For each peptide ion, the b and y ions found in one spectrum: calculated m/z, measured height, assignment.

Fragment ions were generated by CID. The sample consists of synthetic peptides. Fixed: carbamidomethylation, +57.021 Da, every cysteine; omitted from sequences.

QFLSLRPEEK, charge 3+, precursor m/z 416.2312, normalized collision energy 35
147.113 4 y1
203.103 2 y3^2
276.134 34 b2
276.155 34 y2
329.680 16 y5^2
373.221 9 b6^2
386.222 33 y6^2
389.218 8 b3
405.198 4 y3
421.748 1 b7^2
429.738 100 y7^2
486.269 52 b8^2
486.280 52 y8^2
502.251 11 y4
550.790 8 b9^2
559.814 9 y9^2
589.334 2 b5
658.352 1 y5
745.436 1 b6
771.436 1 y6
858.468 1 y7

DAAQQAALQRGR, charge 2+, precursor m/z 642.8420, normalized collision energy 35
187.071 1 b2
232.140 2 y2
258.108 1 b3
386.167 2 b4
386.233 2 y7^2
388.242 1 y3
450.262 1 y8^2
514.226 3 b5
514.291 3 y9^2
516.300 1 y4
527.275 1 b10^2
549.810 4 y10^2
555.786 1 b11^2
585.263 100 b6
585.329 100 y11^2
629.384 1 y5
656.300 1 b7
700.421 2 y6
769.384 1 b8
771.458 1 y7
897.442 1 b9
899.517 1 y8
1027.576 1 y9
1053.544 2 b10
1098.613 1 y10
1110.565 2 b11

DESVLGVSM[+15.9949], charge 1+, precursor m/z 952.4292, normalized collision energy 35
332.109 1 b3
352.154 2 y3
409.175 19 y4
431.177 2 b4
522.259 36 y5
544.261 6 b5
601.283 13 b6
621.328 7 y6
700.351 100 b7
708.360 11 y7
787.383 31 b8
837.402 1 y8

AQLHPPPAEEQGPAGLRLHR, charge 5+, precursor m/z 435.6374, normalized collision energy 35
175.119 1 y1
194.459 1 y4^3
200.103 3 b2
213.135 1 y3^2
225.627 1 b4^2
232.154 1 y5^3
251.161 1 y6^3
274.153 1 b5^2
291.185 1 y4^2
307.191 45 y8^3
312.178 1 y2
313.187 1 b3
322.679 1 b6^2
326.198 26 y9^3
347.727 1 y5^2
368.884 21 y10^3
371.206 3 b7^2
376.238 7 y6^2
406.724 26 b8^2
411.756 13 y7^2
411.899 13 y11^3
425.262 24 y3
450.246 4 b4
454.913 1 y12^3
460.283 93 y8^2
471.246 34 b9^2
478.592 1 y13^3
488.794 100 y9^2
510.943 1 y14^3
535.767 27 b10^2
543.294 1 y15^3
547.299 2 b5
552.823 34 y10^2
575.645 1 y16^3
583.973 1 b17^3
599.796 6 b11^2
617.344 2 y11^2
621.331 1 y17^3
628.307 7 b12^2
644.352 1 b6
667.354 1 b19^3
676.833 1 b13^2
694.447 1 y5
701.712 1 y19^3
712.352 1 b14^2
717.384 1 y13^2
740.863 1 b15^2
741.404 1 b7
751.469 1 y6
812.441 1 b8
814.437 1 y15^2
941.484 1 b9
976.580 1 y9
1000.527 1 b19^2
1070.526 1 b10

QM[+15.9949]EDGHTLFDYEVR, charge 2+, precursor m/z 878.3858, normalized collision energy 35
274.187 20 y2
276.101 1 b2
403.230 7 y3
405.144 9 b3
408.153 1 b7^2
471.240 1 y7^2
520.171 5 b4
538.229 1 b9^2
566.293 100 y4
577.192 4 b5
590.293 6 y9^2
618.804 24 y10^2
676.318 12 y11^2
677.274 4 b11^2
681.320 30 y5
714.251 9 b6
740.839 9 y12^2
741.796 3 b12^2
814.357 38 y13^2
815.299 11 b7
828.389 86 y6
928.383 10 b8
941.473 37 y7
1042.520 46 y8
1075.451 5 b9
1179.579 8 y9
1190.478 21 b10
1236.601 37 y10
1351.628 10 y11
1353.542 2 b11
1480.670 8 y12
1482.584 7 b12
1581.653 4 b13
1627.706 1 y13

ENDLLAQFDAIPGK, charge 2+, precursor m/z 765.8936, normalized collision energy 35
244.093 1 b2
301.187 88 y3
359.120 2 b3
374.205 1 y7^2
414.271 6 y4
438.235 1 y8^2
472.204 3 b4
485.308 3 y5
530.295 1 y10^2
585.288 9 b5
600.335 6 y6
644.351 1 y12^2
656.325 4 b6
701.372 1 y13^2
747.404 14 y7
784.384 3 b7
875.462 14 y8
931.452 3 b8
946.499 31 y9
1046.479 3 b9
1059.583 12 y10
1117.516 9 b10
1172.667 2 y11
1230.600 100 b11
1287.694 1 y12
1327.653 1 b12
1384.674 1 b13

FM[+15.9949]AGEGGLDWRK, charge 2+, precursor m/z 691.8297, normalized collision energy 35
295.111 15 b2
303.214 6 y2
366.148 7 b3
416.227 3 y7^2
423.170 8 b4
489.293 100 y3
509.259 5 y9^2
544.778 36 y10^2
552.212 10 b5
604.320 17 y4
618.296 22 y11^2
618.777 22 b11^2
666.255 2 b7
717.404 5 y5
774.426 12 y6
779.339 5 b8
831.447 67 y7
894.366 50 b9
960.490 14 y8
1017.511 32 y9
1080.446 3 b10
1088.548 67 y10
1235.584 2 y11
1236.547 6 b11

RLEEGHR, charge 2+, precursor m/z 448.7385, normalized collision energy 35
175.119 59 y1
249.625 2 y4^2
270.192 6 b2
293.153 1 b5^2
312.178 4 y2
314.146 4 y5^2
361.683 8 b6^2
369.199 49 y3
370.688 26 y6^2
399.235 31 b3
498.242 32 y4
528.278 48 b4
585.299 11 b5
627.284 8 y5
722.358 100 b6
740.369 27 y6

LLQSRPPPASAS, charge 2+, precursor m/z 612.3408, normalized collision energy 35
177.087 1 y2
227.175 1 b2
264.119 1 y3
335.156 1 y4
355.234 1 b3
432.209 2 y5
442.266 1 b4
445.266 1 b8^2
480.785 2 b9^2
499.257 11 y10^2
524.301 9 b10^2
529.262 3 y6
555.799 1 y11^2
559.819 41 b11^2
598.367 100 b5
626.314 100 y7
695.420 2 b6
782.416 2 y8
792.473 1 b7
869.448 6 y9
889.525 1 b8
960.562 7 b9
997.506 4 y10
1047.595 2 b10
1110.590 1 y11
1118.632 1 b11

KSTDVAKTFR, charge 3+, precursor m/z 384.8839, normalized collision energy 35
159.095 1 b3^2
175.119 2 y1
212.121 2 y3^2
216.134 1 b2
266.142 1 b5^2
276.169 6 y4^2
301.661 1 b6^2
311.687 5 y5^2
317.182 1 b3
322.187 2 y2
361.221 100 y6^2
365.708 1 b7^2
416.232 4 b8^2
418.735 3 y7^2
423.235 16 y3
432.209 18 b4
469.259 11 y8^2
489.766 1 b9^2
512.775 92 y9^2
531.277 2 b5
551.330 8 y4
602.314 3 b6
622.367 3 y5
721.436 1 y6
730.409 1 b7
836.462 1 y7

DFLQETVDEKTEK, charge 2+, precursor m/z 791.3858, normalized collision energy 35
263.103 22 b2
276.155 3 y2
375.187 1 y6^2
376.187 20 b3
377.203 23 y3
475.245 2 y8^2
504.245 8 b4
505.298 24 y4
539.767 2 y9^2
603.796 19 y10^2
633.288 21 b5
634.341 70 y5
653.812 2 b11^2
660.338 79 y11^2
718.333 1 b12^2
733.872 98 y12^2
734.336 98 b6
749.368 61 y6
833.404 12 b7
848.436 34 y7
948.431 14 b8
949.484 94 y8
1077.474 9 b9
1078.526 100 y9
1205.568 2 b10
1206.585 44 y10
1306.616 10 b11
1319.669 7 y11
1435.659 20 b12

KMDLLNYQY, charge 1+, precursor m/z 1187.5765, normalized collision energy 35
375.170 4 b3
473.203 6 y3
488.254 6 b4
587.246 5 y4
601.338 41 b5
700.330 5 y5
715.381 21 b6
813.414 9 y6
878.444 78 b7
928.441 2 y7
1006.503 100 b8
1059.482 4 y8

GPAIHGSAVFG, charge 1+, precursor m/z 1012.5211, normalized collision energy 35
322.176 1 y3
339.203 1 b4
393.213 1 y4
476.262 10 b5
480.245 1 y5
533.283 4 b6
537.267 2 y6
620.315 6 b7
674.326 18 y7
691.352 25 b8
787.410 9 y8
790.421 100 b9
858.447 3 y9
937.489 93 b10
955.500 2 y10

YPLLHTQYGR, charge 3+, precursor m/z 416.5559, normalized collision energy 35
175.119 1 y1
198.106 1 y3^2
232.140 1 y2
261.123 6 b2
262.135 1 y4^2
312.659 6 y5^2
312.679 6 b5^2
374.207 1 b3
381.188 6 y6^2
395.204 4 y3
427.232 1 b7^2
437.730 6 y7^2
487.292 1 b4
494.272 44 y8^2
508.764 1 b8^2
523.262 2 y4
537.274 1 b9^2
542.799 100 y9^2
624.310 3 y5
624.350 3 b5
725.398 1 b6
761.369 1 y6
853.457 1 b7
874.453 1 y7